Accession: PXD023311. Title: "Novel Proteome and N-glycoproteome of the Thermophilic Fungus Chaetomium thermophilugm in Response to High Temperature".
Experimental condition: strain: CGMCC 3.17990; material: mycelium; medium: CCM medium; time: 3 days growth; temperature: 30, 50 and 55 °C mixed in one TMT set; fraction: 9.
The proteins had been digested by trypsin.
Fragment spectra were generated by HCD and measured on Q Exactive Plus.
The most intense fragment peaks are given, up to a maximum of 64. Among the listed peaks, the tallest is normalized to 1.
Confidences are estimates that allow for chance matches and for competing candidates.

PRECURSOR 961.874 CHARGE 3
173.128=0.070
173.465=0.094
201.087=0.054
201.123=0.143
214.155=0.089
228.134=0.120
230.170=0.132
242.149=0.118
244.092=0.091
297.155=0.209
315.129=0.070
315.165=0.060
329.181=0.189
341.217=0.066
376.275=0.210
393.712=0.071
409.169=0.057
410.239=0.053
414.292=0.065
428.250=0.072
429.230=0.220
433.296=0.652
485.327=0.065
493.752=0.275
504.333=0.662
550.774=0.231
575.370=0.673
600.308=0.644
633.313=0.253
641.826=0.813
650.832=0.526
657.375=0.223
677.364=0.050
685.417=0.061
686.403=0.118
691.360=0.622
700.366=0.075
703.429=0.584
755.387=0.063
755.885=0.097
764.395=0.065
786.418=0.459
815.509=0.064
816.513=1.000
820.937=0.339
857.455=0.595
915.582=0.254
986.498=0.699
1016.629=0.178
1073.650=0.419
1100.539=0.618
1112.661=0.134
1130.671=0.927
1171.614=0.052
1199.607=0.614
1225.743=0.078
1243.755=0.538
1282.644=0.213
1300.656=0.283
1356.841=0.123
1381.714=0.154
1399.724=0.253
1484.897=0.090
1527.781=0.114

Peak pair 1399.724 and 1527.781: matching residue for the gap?
Between the peaks lies a gap of 128.057, matching glutamine (Q), for which the residue mass is 128.059.

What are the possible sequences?
#1 [TMT6plex]-LAAGDEAENVTVQIIGGTVLQAAGK[TMT6plex]	confident, 99%

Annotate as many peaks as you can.
816.513 (y6), 1130.671 (y10), 986.498 (b8), 575.370 (y4), 504.333 (y3), 433.296 (y2), 1100.539 (b9), 1199.607 (b10), 857.455 (b7), 703.429 (y5), 1243.755 (y11), 786.418 (b6), 1073.650 (y9), 1300.656 (b11), 915.582 (y7), 1399.724 (b12), 657.375 (b5), 1282.644 (b11-H2O), 376.275 (y1), 297.155 (internal NVT-H2O), 329.181 (internal TVQ), 1016.629 (y8), 1381.714 (b12-H2O), 201.123 (internal VT), 1112.661 (y10-H2O), 230.170 (tag ion), 1356.841 (y12), 228.134 (internal VQ), 686.403 (y5-NH3), 242.149 (internal QI), 1527.781 (b13), 244.092 (internal EN), 1484.897 (y13), 214.155 (internal QI-CO), 1225.743 (y11-H2O), 428.250 (internal VTVQ), 315.129 (internal AEN), 173.128 (internal VT-CO), 341.217 (internal VQI), 485.327 (b3), 414.292 (b2), 315.165 (internal NVT), 201.087 (internal EA), 1171.614 (a10)

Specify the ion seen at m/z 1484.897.
m/z 1484.897, ion y13, the last 13 residues (QIIGGTVLQAAGK), charge 1+.